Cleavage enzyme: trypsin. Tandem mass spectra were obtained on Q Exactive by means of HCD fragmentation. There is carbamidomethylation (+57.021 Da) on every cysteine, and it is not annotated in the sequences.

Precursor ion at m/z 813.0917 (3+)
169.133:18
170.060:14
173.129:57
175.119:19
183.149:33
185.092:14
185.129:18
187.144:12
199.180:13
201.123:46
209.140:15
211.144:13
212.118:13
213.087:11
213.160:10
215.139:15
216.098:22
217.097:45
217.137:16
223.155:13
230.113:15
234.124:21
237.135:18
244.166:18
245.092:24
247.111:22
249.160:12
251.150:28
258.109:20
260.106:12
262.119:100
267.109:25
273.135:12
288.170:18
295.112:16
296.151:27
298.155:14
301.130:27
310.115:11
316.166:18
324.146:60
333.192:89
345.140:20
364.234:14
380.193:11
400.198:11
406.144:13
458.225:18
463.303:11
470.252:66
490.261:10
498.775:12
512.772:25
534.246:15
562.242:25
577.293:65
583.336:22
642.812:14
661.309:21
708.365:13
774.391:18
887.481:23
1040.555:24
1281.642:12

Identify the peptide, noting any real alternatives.
FNYHVLLHEMISQEIIHWK, 99%

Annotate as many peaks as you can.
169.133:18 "?"
170.060:14 "?"
173.129:57 "?"
175.119:19 "?"
183.149:33 "?"
185.092:14 "?"
185.129:18 "?"
187.144:12 "?"
199.180:13 "?"
201.123:46 "?"
209.140:15 "?"
211.144:13 "?"
212.118:13 "?"
213.087:11 "?"
213.160:10 "?"
215.139:15 "?"
216.098:22 "?"
217.097:45 "?"
217.137:16 "?"
223.155:13 "?"
230.113:15 "?"
234.124:21 "a2"
237.135:18 "?"
244.166:18 "?"
245.092:24 "b2-NH3"
247.111:22 "?"
249.160:12 "?"
251.150:28 "?"
258.109:20 "?"
260.106:12 "?"
262.119:100 "b2"
267.109:25 "?"
273.135:12 "?"
288.170:18 "?"
295.112:16 "?"
296.151:27 "?"
298.155:14 "?"
301.130:27 "?"
310.115:11 "?"
316.166:18 "y2-NH3"
324.146:60 "?"
333.192:89 "y2"
345.140:20 "internal SQE"
364.234:14 "internal LLH"
380.193:11 "internal LHE"
400.198:11 "internal YHV"
406.144:13 "?"
458.225:18 "internal ISQE"
463.303:11 "internal HVLL"
470.252:66 "y3"
490.261:10 "?"
498.775:12 "?"
512.772:25 "b8²⁺"
534.246:15 "a4"
562.242:25 "b4"
577.293:65 "b9²⁺"
583.336:22 "y4"
642.812:14 "b10²⁺"
661.309:21 "b5"
708.365:13 "?"
774.391:18 "b6"
887.481:23 "b7"
1040.555:24 "y8"
1281.642:12 "?"